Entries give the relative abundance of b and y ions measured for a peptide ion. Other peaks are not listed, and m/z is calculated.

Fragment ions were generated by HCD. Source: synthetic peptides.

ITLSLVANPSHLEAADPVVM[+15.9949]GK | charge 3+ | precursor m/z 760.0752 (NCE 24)
<pre>
147.113 / 2 y1
204.134 / 3 y2
215.139 / 36 b2
323.683 / 7 y6++
328.223 / 3 b3
351.170 / 8 y3
381.197 / 2 y7++
415.255 / 21 b4
450.238 / 5 y4
452.234 / 1 y9++
528.339 / 11 b5
623.861 / 1 b12++
627.408 / 8 b6
641.827 / 4 y12++
646.359 / 41 y6
685.343 / 3 y13++
688.383 / 5 b13++
698.445 / 3 b7
723.901 / 4 b14++
733.869 / 37 y14++
759.420 / 26 b15++
761.386 / 10 y7
790.891 / 35 y15++
812.488 / 3 b8
816.933 / 5 b16++
826.409 / 99 y16++
832.423 / 10 y8
875.943 / 100 y17++
903.460 / 11 y9
932.485 / 35 y18++
976.001 / 67 y19++
1032.543 / 55 y20++
1083.067 / 13 y21++
1145.587 / 3 y11
1282.646 / 1 y12
1466.731 / 2 y14
</pre>

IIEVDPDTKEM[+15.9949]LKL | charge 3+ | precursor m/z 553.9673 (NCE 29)
<pre>
132.102 / 3 y1
227.175 / 50 b2
260.197 / 11 y2
356.218 / 12 b3
373.281 / 3 y3
389.231 / 1 y6++
439.754 / 15 y7++
455.286 / 1 b4
497.268 / 2 y8++
520.316 / 2 y4
545.794 / 100 y9++
570.313 / 3 b5
603.308 / 28 y10++
649.359 / 4 y5
652.842 / 22 y11++
667.366 / 1 b6
717.363 / 95 y12++
764.900 / 1 b13++
773.905 / 28 y13++
777.454 / 3 y6
878.502 / 5 y7
993.529 / 2 y8
1090.581 / 17 y9
1205.608 / 7 y10
1287.614 / 1 b11
1304.677 / 2 y11
</pre>

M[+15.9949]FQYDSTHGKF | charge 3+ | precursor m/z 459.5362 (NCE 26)
<pre>
166.086 / 85 y1
244.634 / 26 y4++
294.181 / 7 y2
295.111 / 20 b2
295.158 / 11 y5++
338.674 / 47 y6++
351.203 / 23 y3
396.188 / 53 y7++
423.170 / 27 b3
477.719 / 100 y8++
488.262 / 37 y4
541.749 / 56 y9++
589.309 / 8 y5
615.283 / 58 y10++
676.341 / 26 y6
701.260 / 6 b5
791.368 / 22 y7
954.432 / 19 y8
</pre>

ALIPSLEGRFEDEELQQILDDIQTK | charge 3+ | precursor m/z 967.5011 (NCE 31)
<pre>
147.113 / 6 y1
185.128 / 100 b2
248.160 / 20 y2
298.213 / 29 b3
376.219 / 22 y3
395.265 / 1 b4
416.724 / 1 y7++
473.266 / 2 y8++
482.297 / 2 b5
489.303 / 24 y4
537.295 / 1 y9++
595.381 / 1 b6
601.325 / 3 y10++
604.330 / 27 y5
719.357 / 42 y6
724.424 / 1 b7
793.888 / 5 b14++
832.441 / 74 y7
850.430 / 3 b15++
914.460 / 2 b16++
937.547 / 1 b9
945.525 / 38 y8
978.489 / 4 b17++
1035.031 / 1 b18++
1073.584 / 26 y9
1089.040 / 6 y18++
1153.561 / 5 y19++
1201.642 / 13 y10
1210.103 / 4 y20++
1213.658 / 2 b11
1253.619 / 6 y21++
1302.145 / 87 y22++
1314.726 / 4 y11
1328.684 / 2 b12
1358.687 / 4 y23++
1443.769 / 1 y12
1457.727 / 2 b13
1572.812 / 3 y13
1586.770 / 5 b14
1699.854 / 4 b15
1827.912 / 1 b16
</pre>

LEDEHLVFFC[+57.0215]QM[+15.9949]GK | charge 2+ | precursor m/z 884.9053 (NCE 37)
<pre>
147.113 / 14 y1
204.134 / 38 y2
243.134 / 22 b2
351.170 / 32 y3
358.161 / 28 b3
487.203 / 9 b4
624.262 / 100 b5
639.259 / 18 y5
737.346 / 81 b6
786.327 / 13 y6
836.415 / 44 b7
933.396 / 19 y7
983.483 / 30 b8
1032.464 / 16 y8
1130.552 / 13 b9
1145.548 / 8 y9
1290.582 / 5 b10
</pre>

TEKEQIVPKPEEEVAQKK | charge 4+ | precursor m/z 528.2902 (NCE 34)
<pre>
147.113 / 16 y1
231.098 / 15 b2
237.655 / 5 y4++
275.208 / 19 y2
287.190 / 10 y5++
308.650 / 11 b5++
353.189 / 5 y9+++
359.193 / 5 b3
365.193 / 13 b6++
403.266 / 10 y3
414.727 / 3 b7++
416.232 / 1 y7++
428.238 / 10 y11+++
461.261 / 3 y12+++
474.303 / 55 y4
480.753 / 2 y8++
488.235 / 10 b4
529.280 / 86 y9++
573.372 / 23 y5
593.327 / 26 y10++
616.294 / 61 b5
627.354 / 19 y16+++
640.348 / 3 b11++
641.854 / 100 y11++
670.369 / 6 y17+++
691.388 / 22 y12++
702.414 / 11 y6
704.870 / 4 b12++
729.378 / 67 b6
747.930 / 4 y13++
769.391 / 7 b13++
811.959 / 2 y14++
828.446 / 14 b7
831.457 / 12 y7
876.481 / 4 y15++
960.500 / 7 y8
1057.552 / 97 y9
1185.647 / 3 y10
1282.700 / 3 y11
</pre>

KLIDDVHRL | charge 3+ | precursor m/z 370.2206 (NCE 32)
<pre>
132.102 / 3 y1
213.135 / 45 y3++
242.186 / 3 b2
262.669 / 21 y4++
288.203 / 21 y2
320.182 / 5 y5++
355.270 / 3 b3
377.696 / 14 y6++
425.262 / 88 y3
434.238 / 9 y7++
470.297 / 5 b4
490.780 / 2 y8++
524.330 / 37 y4
585.324 / 7 b5
639.357 / 39 y5
754.384 / 100 y6
867.468 / 18 y7
</pre>

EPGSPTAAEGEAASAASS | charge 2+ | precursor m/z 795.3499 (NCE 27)
<pre>
106.050 / 7 y1
193.082 / 59 y2
264.119 / 20 y3
371.156 / 32 b4
422.188 / 23 y5
564.262 / 18 y7
640.294 / 17 b7
711.331 / 31 b8
750.326 / 15 y9
840.373 / 50 b9
897.395 / 24 b10
950.406 / 13 y11
1026.438 / 100 b11
1097.475 / 64 b12
1168.512 / 58 b13
1219.544 / 33 y14
1326.581 / 41 b15
1397.618 / 19 b16
</pre>

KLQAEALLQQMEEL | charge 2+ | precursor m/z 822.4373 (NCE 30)
<pre>
132.102 / 30 y1
242.186 / 5 b2
261.145 / 21 y2
370.245 / 11 b3
377.727 / 7 b7++
390.187 / 12 y3
434.269 / 23 b8++
441.282 / 12 b4
498.298 / 30 b9++
521.228 / 14 y4
562.327 / 62 b10++
570.325 / 28 b5
627.847 / 28 b11++
641.362 / 32 b6
649.286 / 14 y5
692.369 / 8 b12++
754.446 / 99 b7
756.890 / 6 b13++
777.345 / 10 y6
867.530 / 100 b8
890.429 / 6 y7
995.588 / 57 b9
1123.647 / 52 b10
1254.688 / 23 b11
1383.730 / 17 b12
</pre>

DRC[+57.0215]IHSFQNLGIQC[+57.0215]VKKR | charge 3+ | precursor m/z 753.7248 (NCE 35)
<pre>
175.119 / 61 y1
272.135 / 6 b2
303.214 / 18 y2
341.658 / 55 b5++
345.708 / 4 y5++
385.174 / 75 b6++
409.737 / 5 y6++
431.309 / 21 y3
432.166 / 13 b3
458.708 / 25 b7++
466.279 / 5 y7++
494.790 / 14 y8++
522.738 / 70 b8++
530.377 / 15 y4
545.250 / 33 b4
551.332 / 9 y9++
579.759 / 100 b9++
608.353 / 5 y10++
636.301 / 24 b10++
664.812 / 30 b11++
672.382 / 4 y11++
682.309 / 48 b5
690.408 / 35 y5
721.354 / 6 b12++
769.341 / 20 b6
785.383 / 9 b13++
789.433 / 3 y13++
818.466 / 54 y6
857.962 / 3 y14++
916.409 / 15 b7
931.551 / 18 y7
988.572 / 83 y8
1044.468 / 6 b8
1101.656 / 17 y9
1158.511 / 5 b9
1215.699 / 17 y10
1271.595 / 2 b10
1343.758 / 3 y11
</pre>

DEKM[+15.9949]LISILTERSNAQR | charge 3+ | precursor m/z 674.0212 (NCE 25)
<pre>
175.119 / 10 y1
245.077 / 7 b2
366.199 / 6 y6++
373.172 / 17 b3
481.244 / 3 y8++
520.207 / 10 b4
537.786 / 8 y9++
594.328 / 10 y10++
633.291 / 12 b5
637.844 / 86 y11++
645.336 / 2 b11++
694.386 / 86 y12++
746.375 / 8 b6
750.928 / 99 y13++
824.446 / 100 y14++
888.493 / 16 y15++
923.472 / 4 b16++
1387.765 / 2 y12
</pre>

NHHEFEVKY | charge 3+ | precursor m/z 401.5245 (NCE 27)
<pre>
182.081 / 100 y1
195.088 / 14 b3++
252.109 / 43 b2
259.609 / 24 b4++
310.176 / 70 y2
333.143 / 20 b5++
343.181 / 9 y5++
389.168 / 61 b3
397.664 / 38 b6++
409.245 / 32 y3
447.199 / 9 b7++
476.232 / 10 y7++
518.211 / 49 b4
538.287 / 34 y4
544.762 / 13 y8++
665.279 / 16 b5
685.356 / 20 y5
794.322 / 56 b6
814.398 / 4 y6
893.390 / 24 b7
</pre>

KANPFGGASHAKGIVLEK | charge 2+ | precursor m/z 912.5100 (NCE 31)
<pre>
147.113 / 57 y1
276.155 / 57 y2
314.182 / 100 b3
389.239 / 99 y3
488.308 / 63 y4
519.759 / 19 b11++
612.318 / 57 b13++
633.862 / 17 y13++
658.413 / 42 y6
668.860 / 51 b14++
718.394 / 48 b15++
755.922 / 51 y15++
774.936 / 19 b16++
786.508 / 44 y7
857.545 / 36 y8
</pre>

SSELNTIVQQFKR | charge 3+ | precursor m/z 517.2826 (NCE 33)
<pre>
175.071 / 30 b2
175.119 / 23 y1
225.645 / 1 y3++
303.214 / 7 y2
304.114 / 18 b3
353.703 / 4 y5++
403.238 / 26 y6++
417.198 / 3 b4
450.282 / 15 y3
459.780 / 20 y7++
510.303 / 30 y8++
567.325 / 45 y9++
578.341 / 26 y4
623.867 / 35 y10++
632.289 / 1 b6
688.388 / 25 y11++
706.399 / 61 y5
731.904 / 7 y12++
805.468 / 100 y6
918.552 / 32 y7
1019.600 / 18 y8
1133.643 / 11 y9
</pre>